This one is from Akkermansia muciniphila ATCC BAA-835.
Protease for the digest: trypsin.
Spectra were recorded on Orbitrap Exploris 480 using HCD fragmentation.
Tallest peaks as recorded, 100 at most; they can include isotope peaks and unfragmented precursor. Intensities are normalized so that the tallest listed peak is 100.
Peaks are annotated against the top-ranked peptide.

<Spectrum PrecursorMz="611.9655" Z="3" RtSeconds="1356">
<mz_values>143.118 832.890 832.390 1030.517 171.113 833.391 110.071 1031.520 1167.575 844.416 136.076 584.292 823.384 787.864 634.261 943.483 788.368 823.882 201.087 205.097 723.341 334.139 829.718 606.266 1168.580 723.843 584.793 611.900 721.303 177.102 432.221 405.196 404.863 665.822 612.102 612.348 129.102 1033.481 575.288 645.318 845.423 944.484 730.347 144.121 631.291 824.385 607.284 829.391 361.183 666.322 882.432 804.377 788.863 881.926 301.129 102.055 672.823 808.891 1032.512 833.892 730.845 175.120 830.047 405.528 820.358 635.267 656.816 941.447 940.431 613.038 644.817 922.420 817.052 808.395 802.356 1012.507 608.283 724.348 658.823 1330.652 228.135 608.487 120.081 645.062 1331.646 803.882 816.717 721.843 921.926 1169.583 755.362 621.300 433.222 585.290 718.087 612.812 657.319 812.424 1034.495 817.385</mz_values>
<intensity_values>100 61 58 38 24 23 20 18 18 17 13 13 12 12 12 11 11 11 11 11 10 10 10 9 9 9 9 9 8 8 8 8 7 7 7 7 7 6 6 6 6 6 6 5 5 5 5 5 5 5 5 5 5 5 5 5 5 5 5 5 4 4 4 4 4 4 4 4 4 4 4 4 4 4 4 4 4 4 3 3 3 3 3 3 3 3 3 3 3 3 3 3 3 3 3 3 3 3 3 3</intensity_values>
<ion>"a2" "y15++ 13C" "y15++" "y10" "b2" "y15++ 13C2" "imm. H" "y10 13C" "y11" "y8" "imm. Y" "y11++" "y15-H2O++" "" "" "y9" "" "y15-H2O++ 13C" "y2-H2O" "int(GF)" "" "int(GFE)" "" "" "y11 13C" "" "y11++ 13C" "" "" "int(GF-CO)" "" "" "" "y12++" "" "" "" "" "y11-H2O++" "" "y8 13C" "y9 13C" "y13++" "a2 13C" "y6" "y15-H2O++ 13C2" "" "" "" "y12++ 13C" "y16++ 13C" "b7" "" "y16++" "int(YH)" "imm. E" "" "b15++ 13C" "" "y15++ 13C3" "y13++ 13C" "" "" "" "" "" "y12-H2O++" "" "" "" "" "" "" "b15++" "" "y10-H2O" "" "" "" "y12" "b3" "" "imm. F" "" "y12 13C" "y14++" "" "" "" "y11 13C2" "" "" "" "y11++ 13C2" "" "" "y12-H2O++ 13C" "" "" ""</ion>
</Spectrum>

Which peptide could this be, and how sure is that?
#1 AVGFEYHSVGRPSVEEA (0.99)

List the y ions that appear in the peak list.
y6, y8, y9, y10, y11, y12, y13, y14, y15 and y16.

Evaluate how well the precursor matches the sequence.
The calculated m/z is 611.9637, so the error is +2.9 ppm.

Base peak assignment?
The annotation at m/z 143.118 is a2, which stands for the first 2 residues (AV), charge 1+, minus CO.

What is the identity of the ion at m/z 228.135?
The peak at m/z 228.135 is assigned to b3, which represents the first 3 residues (AVG), charge 1+.